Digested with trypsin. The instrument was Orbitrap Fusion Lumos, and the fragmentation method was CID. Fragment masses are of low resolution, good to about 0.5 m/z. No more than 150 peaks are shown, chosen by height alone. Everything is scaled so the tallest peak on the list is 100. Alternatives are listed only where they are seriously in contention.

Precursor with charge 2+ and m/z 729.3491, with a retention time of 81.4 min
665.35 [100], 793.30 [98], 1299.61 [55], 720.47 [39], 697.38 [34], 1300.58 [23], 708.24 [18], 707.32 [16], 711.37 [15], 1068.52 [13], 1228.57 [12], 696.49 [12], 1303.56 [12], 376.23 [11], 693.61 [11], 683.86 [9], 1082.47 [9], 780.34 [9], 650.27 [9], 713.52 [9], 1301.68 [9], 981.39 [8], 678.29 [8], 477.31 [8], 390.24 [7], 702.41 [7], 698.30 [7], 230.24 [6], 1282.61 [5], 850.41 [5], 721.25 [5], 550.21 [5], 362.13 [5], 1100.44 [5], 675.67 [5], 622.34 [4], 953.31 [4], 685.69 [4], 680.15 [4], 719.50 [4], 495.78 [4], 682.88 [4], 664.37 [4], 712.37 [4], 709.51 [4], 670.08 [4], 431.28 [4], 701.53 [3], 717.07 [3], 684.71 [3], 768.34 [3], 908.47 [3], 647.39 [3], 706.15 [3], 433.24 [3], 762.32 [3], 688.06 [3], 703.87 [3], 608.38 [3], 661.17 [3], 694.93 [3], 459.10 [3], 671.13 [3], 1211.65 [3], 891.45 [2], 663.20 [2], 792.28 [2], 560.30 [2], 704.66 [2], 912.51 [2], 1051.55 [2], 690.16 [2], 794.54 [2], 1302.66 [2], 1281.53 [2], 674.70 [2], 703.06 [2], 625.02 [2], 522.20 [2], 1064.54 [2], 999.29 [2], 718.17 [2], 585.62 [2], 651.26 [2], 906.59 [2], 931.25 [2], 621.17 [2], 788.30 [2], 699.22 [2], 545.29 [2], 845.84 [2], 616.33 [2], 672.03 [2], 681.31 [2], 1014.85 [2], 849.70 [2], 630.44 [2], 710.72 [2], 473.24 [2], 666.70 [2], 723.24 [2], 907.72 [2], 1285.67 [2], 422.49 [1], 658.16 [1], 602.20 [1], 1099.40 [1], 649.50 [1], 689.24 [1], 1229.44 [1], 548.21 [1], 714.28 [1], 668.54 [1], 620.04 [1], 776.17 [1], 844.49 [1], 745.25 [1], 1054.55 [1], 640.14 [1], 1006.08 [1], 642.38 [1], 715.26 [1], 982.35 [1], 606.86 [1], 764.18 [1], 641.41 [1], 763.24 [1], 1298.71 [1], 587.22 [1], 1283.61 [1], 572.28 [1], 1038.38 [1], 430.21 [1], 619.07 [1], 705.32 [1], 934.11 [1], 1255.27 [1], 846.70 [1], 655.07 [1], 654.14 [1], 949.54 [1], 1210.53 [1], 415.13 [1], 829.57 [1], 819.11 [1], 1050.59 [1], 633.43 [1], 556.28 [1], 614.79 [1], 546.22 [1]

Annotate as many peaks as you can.
376.23 y(1) +K[TMT6plex], 477.31 y(2) +T, 608.38 y(3) +M, 665.35 y(4) +G, 780.34 y(5) +D, 908.47 y(6) +Q, 1068.52 y(7) +C[Carbamidomethyl], 390.24 b(1) +[TMT6plex]-C[Carbamidomethyl], 550.21 b(2) +C[Carbamidomethyl], 678.29 b(3) +Q, 793.30 b(4) +D, 850.41 b(5) +G, 981.39 b(6) +M, 1082.47 b(7) +T, 647.39 y(4)-18, 762.32 y(5)-18, 891.45 y(6)-17, 1051.55 y(7)-17, 661.17 b(3)-17, 362.13 a(1), 650.27 a(3), 720.47 prec-18(2+), 763.24 y(5)-18 13C, 982.35 b(6) 13C

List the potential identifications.
[TMT6plex]-C[Carbamidomethyl]C[Carbamidomethyl]QDGMTK[TMT6plex] (firm, 99%)